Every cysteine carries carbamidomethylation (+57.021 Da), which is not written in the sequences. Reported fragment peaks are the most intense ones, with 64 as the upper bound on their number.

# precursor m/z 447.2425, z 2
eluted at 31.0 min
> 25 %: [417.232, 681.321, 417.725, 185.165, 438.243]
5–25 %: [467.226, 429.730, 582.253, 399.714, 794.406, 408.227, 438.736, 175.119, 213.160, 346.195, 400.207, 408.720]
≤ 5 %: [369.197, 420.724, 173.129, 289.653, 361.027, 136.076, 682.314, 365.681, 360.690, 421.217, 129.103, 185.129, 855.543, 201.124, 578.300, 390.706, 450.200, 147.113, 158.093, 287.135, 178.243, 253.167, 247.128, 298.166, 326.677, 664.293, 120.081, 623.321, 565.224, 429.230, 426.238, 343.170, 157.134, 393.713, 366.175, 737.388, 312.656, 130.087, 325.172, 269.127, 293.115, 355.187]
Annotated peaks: 136.08: imm(Y) | 158.09: y1-NH3 | 175.12: y1 | 185.17: a2 | 213.16: b2 | 287.14: y2-NH3 | 450.20: y3-NH3 | 467.23: y3 | 565.22: y4-NH3 | 582.25: y4 | 664.29: y5-NH3 | 681.32: y5 | 794.41: y6
Likeliest peptide: VLVDYER - 99%
Modified residues: none; Chemical formula: C40H64N10O13; Calculated mass: 892.4654 Da; Intensity explained: 33%; Bonds covered: 5 of 6; Neutral mass: 892.470 Da

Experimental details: Sample origin: Moorella thermoacetica ATCC 39073. Conditions of this sample: strain: ATCC 39073. Digestion of the proteins employed trypsin. The instrument in this experiment was Orbitrap Fusion Lumos; ions were fragmented by HCD.